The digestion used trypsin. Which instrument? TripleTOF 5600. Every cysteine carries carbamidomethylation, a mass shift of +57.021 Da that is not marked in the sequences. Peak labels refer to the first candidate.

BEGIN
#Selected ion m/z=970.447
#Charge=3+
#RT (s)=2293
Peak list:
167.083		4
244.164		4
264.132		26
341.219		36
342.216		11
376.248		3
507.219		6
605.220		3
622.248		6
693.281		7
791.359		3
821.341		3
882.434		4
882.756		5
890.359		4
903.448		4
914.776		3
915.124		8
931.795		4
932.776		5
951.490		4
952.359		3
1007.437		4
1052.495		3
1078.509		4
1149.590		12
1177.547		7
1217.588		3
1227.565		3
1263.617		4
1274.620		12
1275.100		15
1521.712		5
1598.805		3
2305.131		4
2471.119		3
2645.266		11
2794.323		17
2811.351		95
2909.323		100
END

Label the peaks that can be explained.
* 167.08 = b2-H3PO4
* 244.16 = y2
* 264.13 = b3-H3PO4
* 341.22 = y3
* 507.22 = b5-H3PO4
* 622.25 = b6-H3PO4
* 693.28 = b7-H3PO4
* 821.34 = b8-H3PO4
* 914.78 = y26^3+
* 951.49 = y9
* 1007.44 = b10-H3PO4
* 1149.59 = y11
* 1177.55 = b12-H3PO4
* 1217.59 = y23^2+
* 1274.62 = y24^2+
* 1521.71 = y14
* 2305.13 = y22
* 2471.12 = b24-H3PO4
* 2645.27 = y25
* 2909.32 = precursor

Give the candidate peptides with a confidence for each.
- S(+79.97)PPNEDAQSVAVLEENPTGHSETVPPK (firm)